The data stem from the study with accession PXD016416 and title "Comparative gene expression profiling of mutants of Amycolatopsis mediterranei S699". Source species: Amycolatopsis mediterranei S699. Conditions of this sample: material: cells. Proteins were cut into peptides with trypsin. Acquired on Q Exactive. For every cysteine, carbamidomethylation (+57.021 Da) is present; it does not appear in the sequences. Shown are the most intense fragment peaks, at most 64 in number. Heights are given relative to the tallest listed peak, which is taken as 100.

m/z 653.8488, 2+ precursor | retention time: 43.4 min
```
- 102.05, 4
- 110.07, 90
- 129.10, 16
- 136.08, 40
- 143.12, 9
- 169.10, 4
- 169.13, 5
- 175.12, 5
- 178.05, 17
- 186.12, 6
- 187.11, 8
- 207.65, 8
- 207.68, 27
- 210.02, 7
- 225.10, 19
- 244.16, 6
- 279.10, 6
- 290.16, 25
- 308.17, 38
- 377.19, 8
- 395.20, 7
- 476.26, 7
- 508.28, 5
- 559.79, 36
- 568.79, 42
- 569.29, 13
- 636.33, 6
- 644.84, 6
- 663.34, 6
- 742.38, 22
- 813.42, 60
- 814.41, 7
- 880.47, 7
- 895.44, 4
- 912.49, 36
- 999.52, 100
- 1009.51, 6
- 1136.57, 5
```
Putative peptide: GIHSVASFFVSR [0.99]
PTMs: none
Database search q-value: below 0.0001
Organism: Amycolatopsis mediterranei
Neutral mass: 1305.683 Da
Residues the ladder does not order: G1-I2, S7-F8, F9-S11
Ions assigned:
- 110.07: imm(H)
- 143.12: a(2)
- 169.10: internal-SV-H2O
- 175.12: y(1)
- 187.11: internal-SV
- 225.10: internal-HS
- 290.16: b(3)-H2O
- 308.17: b(3)
- 377.19: b(4)-H2O
- 395.20: b(4)
- 476.26: b(5)-H2O
- 508.28: y(4)
- 559.79: y(10)-H2O^2
- 568.79: y(10)^2
- 644.84: precursor-H2O^2
- 742.38: y(6)
- 813.42: y(7)
- 912.49: y(8)
- 999.52: y(9)
- 1136.57: y(10)